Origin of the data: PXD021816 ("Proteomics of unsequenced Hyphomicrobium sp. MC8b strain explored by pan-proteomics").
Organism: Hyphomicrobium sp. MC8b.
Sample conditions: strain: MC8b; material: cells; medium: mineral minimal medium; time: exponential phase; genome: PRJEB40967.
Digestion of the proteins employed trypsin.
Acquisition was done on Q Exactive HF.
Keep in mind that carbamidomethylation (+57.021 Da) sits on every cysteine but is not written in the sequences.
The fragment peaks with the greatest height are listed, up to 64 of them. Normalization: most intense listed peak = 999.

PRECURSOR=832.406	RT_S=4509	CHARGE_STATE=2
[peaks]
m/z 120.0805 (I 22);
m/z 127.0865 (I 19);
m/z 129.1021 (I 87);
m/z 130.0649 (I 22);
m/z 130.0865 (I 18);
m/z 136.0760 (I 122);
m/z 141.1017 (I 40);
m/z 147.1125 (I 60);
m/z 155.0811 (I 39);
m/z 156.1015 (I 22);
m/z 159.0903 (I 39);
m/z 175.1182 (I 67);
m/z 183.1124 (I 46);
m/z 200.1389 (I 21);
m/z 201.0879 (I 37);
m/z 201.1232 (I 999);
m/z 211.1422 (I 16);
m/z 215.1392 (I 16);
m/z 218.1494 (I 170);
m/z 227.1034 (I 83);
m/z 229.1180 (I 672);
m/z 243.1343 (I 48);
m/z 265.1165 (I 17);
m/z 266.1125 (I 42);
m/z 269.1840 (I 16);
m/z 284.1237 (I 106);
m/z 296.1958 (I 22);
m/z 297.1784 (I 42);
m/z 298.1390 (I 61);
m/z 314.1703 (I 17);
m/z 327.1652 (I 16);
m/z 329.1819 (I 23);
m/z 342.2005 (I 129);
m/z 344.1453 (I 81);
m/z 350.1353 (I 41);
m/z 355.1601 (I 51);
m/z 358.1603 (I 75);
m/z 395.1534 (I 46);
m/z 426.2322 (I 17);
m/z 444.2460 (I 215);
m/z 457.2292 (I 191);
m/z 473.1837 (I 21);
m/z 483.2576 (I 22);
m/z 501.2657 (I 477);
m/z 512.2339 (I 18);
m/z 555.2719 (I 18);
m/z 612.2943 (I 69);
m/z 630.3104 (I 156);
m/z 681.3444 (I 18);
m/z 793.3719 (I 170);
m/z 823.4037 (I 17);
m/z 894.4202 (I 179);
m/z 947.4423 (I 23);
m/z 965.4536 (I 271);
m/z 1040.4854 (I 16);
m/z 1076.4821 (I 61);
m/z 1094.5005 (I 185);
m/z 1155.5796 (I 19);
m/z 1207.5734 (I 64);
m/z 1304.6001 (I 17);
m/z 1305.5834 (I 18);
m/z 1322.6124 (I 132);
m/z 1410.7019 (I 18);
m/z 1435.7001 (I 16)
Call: DIIDLEATYEGPEAK - very high
Chemical formula: C73H114N16O28 | Calculated monoisotopic mass: 1662.7988 Da | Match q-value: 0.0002 | Residues the ladder does not order: D1-I2, P12-E13
Assignments:
  127.0865 int(GP-CO)
  129.1021 y1-H2O
  130.0865 y1-NH3
  136.0760 immonium Y
  147.1125 y1
  155.0811 int(GP)
  200.1389 y2-H2O
  201.0879 int(EA)
  201.1232 a2
  215.1392 int(LE-CO)
  218.1494 y2
  227.1034 int(PE)
  229.1180 b2
  243.1343 int(LE)
  265.1165 int(TY)
  266.1125 int(EGP-H2O)
  284.1237 int(EGP)
  298.1390 int(PEA)
  314.1703 int(LEA)
  329.1819 y3-H2O
  342.2005 b3
  350.1353 int(YEG)
  355.1601 int(GPEA)
  358.1603 int(DLE)
  426.2322 y4-H2O
  444.2460 y4
  457.2292 b4
  483.2576 y5-H2O
  501.2657 y5
  612.2943 y6-H2O
  630.3104 y6
  681.3444 b6-H2O
  793.3719 y7
  823.4037 p-H2O²⁺
  894.4202 y8
  947.4423 y9-H2O
  965.4536 y9
  1076.4821 y10-H2O
  1094.5005 y10
  1207.5734 y11
  1304.6001 y12-H2O
  1305.5834 y12-NH3
  1322.6124 y12
  1435.7001 y13